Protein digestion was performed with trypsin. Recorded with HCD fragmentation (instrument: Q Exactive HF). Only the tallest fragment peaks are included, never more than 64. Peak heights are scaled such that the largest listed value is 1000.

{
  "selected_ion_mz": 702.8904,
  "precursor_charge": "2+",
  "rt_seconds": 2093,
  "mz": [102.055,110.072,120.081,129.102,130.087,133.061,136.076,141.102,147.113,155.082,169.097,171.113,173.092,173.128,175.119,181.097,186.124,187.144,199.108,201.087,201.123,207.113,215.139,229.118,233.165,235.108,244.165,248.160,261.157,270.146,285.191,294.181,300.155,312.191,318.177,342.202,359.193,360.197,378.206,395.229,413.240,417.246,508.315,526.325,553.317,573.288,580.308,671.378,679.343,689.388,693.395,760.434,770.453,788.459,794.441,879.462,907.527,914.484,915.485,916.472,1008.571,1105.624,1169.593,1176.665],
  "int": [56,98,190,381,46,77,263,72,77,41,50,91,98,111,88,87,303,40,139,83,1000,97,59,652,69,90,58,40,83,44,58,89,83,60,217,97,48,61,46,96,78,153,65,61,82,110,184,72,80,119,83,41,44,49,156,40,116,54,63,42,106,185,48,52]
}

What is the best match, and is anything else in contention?
  DIAPTLTLYVGKN, almost certain

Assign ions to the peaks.
- y1, 133.06
- y2, 261.16
- y3, 318.18
- y4, 417.25
- y5, 580.31
- y6, 693.40
- y7, 794.44
- y8, 907.53
- y9, 1008.57
- y10, 1105.62
- y10++, 553.32
- y11, 1176.67
- b2, 229.12
- b3, 300.16
- a2, 201.12
- int. AP-CO, 141.10
- int. AP, 169.10
- int. PT-CO, 171.11
- int. PT-H2O, 181.10
- int. GK, 186.12
- int. TL-CO, 187.14
- int. PT, 199.11
- int. TL, 215.14
- int. APT, 270.15
- int. VGK, 285.19
- int. PTL-H2O, 294.18
- int. PTL, 312.19
- int. PTLT, 413.24
- int. PTLTL, 526.33
- int. PTLTLY, 689.39
- Imm-Y, 136.08

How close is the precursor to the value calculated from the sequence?
The error is +0.2 ppm, given a calculated m/z of 702.8903.

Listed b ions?
b2 and b3.